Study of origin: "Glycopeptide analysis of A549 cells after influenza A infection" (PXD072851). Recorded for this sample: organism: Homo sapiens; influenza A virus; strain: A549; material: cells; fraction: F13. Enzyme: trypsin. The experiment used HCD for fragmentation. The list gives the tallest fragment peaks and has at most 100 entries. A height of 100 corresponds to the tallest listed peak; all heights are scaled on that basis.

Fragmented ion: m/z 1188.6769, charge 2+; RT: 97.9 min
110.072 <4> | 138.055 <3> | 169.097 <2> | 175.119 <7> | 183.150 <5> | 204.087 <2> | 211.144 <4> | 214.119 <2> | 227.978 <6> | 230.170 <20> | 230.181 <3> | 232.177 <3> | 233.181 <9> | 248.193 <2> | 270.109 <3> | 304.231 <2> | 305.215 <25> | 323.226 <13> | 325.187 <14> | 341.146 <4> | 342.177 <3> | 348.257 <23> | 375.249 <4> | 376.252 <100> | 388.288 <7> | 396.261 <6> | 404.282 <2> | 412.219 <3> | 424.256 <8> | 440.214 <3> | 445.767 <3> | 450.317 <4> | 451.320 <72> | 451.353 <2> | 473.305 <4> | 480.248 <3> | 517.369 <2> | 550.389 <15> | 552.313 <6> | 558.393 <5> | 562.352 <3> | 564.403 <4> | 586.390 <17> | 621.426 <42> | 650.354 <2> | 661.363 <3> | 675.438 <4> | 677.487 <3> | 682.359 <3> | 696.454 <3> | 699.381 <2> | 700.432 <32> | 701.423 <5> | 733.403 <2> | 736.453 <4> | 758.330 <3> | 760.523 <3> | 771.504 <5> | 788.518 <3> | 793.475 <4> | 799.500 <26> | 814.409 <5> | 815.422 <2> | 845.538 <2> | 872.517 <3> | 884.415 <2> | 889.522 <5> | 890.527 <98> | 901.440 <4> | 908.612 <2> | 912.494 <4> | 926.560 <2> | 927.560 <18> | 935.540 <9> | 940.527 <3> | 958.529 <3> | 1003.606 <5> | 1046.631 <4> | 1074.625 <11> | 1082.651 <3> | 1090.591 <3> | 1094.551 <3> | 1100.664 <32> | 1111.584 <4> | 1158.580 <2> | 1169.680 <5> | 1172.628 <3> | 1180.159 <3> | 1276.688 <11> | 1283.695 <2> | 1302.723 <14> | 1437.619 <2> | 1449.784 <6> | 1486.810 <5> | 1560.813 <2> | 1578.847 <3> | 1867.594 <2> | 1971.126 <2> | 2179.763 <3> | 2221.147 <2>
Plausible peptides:
1) (tmtpro)-APLNVQFN(deam)SPLPGDAVK(tmtpro) (confidence 99%)
Modified residues: a TMTpro tag on the N-terminus, deamidation on N8 and a TMTpro tag on K17 | Calculated monoisotopic mass: 2375.3346 Da | Explained intensity: 74% | Cleavages seen: 15 of 16 | Protein match: Filamin-B (FLNB, O75369) | Location: 878-894 | Species: Homo sapiens | Precursor neutral mass: 2375.339 Da
Identified fragments:
451.320 y1
550.389 y2
621.426 y3
736.453 y4
793.475 y5
890.527 y6
1003.606 y7
1100.664 y8
1302.723 y10
1449.784 y11
376.252 b1
473.305 b2
586.390 b3
700.432 b4
799.500 b5
927.560 b6
1074.625 b7
1276.688 b9
872.517 y6-H2O
1082.651 y8-H2O
1169.680 y9-H2O
1560.813 y12-NH3
1172.628 b8-NH3
348.257 a1
558.393 a3
771.504 a5
1046.631 a7
1180.159 prec-NH3²⁺
183.150 internal-PL-CO
211.144 internal-PL
214.119 internal-NV
270.109 internal-PGD
325.187 internal-PLN
341.146 internal-PGDA
342.177 internal-NVQ
424.256 internal-PLNV
440.214 internal-PGDAV
480.248 internal-PLPGD
552.313 internal-PLNVQ
699.381 internal-PLNVQF
305.215 cleaved tag